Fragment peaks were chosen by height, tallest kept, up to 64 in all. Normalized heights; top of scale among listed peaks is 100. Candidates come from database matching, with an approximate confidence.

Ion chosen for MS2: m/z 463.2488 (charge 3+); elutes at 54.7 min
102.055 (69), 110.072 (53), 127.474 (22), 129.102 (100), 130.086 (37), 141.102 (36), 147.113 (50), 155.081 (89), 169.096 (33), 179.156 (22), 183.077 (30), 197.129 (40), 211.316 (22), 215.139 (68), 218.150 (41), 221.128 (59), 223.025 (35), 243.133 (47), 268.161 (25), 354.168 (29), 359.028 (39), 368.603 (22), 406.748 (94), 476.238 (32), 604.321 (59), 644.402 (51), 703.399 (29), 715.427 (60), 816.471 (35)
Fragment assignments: 147.113 y1, 218.150 y2, 476.238 y4, 604.321 y5, 703.399 y6, 816.471 y7, 129.102 y1-H2O, 130.086 y1-NH3, 183.077 b2-H2O, 102.055 a1
Top candidate: EAELELVKEEAK
Estimated probability: 99%
PTMs: none | Molecular formula: C60H102N14O23 | Calculated mass: 1386.7242 Da | Cleavages seen: 6 of 11 | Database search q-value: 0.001 | Protein: Choline binding protein A (cbpA, A0A0H2ZLS0) | Organism: Streptococcus pneumoniae | Observed mass: 1386.725 Da | Order not shown by the fragments: E1-E5

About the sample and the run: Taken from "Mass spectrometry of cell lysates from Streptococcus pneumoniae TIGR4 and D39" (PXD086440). The study covers Streptococcus pneumoniae TIGR4 and Streptococcus pneumoniae D39. Proteolytic enzyme: trypsin. The data come from Q Exactive HF.